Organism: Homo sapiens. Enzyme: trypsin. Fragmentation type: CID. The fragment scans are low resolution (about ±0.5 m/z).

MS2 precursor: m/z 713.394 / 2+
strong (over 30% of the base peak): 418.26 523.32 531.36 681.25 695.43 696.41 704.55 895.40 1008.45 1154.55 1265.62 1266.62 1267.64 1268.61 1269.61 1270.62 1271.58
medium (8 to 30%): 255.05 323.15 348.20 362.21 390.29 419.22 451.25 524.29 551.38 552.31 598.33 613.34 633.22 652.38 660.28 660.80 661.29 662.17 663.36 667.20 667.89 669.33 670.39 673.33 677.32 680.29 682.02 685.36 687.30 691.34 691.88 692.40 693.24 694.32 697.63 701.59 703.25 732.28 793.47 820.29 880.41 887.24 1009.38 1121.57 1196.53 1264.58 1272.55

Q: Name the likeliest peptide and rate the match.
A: (+304.21)-LLYVSC(+57.02)NPR (secure, 99%)

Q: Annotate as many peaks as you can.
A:
390.29 → a1
418.26 → b1
419.22 → b1 isotope
531.36 → b2
633.22 → y5
694.32 → b3
704.55 → parent-18^2
732.28 → y6
793.47 → b4
880.41 → b5
895.40 → y7
1008.45 → y8
1009.38 → y8 isotope
1154.55 → b7